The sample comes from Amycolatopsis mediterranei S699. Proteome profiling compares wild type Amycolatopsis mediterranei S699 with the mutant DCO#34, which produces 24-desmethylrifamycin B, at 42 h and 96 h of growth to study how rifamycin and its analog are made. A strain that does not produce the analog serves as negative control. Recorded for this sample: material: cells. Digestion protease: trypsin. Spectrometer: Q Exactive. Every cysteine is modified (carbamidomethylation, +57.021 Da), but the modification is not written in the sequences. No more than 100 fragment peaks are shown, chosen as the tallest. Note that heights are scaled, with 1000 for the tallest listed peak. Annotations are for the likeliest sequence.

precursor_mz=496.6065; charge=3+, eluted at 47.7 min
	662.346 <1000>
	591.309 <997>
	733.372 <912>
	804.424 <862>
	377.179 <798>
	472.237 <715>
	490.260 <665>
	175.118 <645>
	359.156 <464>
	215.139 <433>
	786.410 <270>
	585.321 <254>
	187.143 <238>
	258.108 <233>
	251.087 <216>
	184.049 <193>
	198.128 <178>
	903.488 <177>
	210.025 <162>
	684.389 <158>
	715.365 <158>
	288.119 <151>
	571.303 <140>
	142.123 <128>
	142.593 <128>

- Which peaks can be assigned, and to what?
  175.118 [y1 +R]; 377.179 [y3 +SD]; 490.260 [y4 +L]; 591.309 [y5 +T]; 662.346 [y6 +A]; 733.372 [y7 +A]; 804.424 [y8 +A]; 903.488 [y9 +V]; 215.139 [b2 +IT]; 472.237 [b5 +DAA]; 585.321 [b6 +L]; 684.389 [b7 +V]; 715.365 [y7-H2O]; 786.410 [y8-H2O]; 571.303 [y12-NH3 2+]; 187.143 [a2]; 258.108 [DAA internal]; 288.119 [TDA internal]; 359.156 [TDAA internal]

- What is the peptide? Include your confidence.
  ITDAALVAAATLSDR (99%)

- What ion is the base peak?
  The peak at m/z 662.346 belongs to y6, i.e. the last 6 residues (ATLSDR), charge 1+.

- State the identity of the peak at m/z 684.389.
  m/z 684.389 = b7; the first 7 residues (ITDAALV), charge 1+.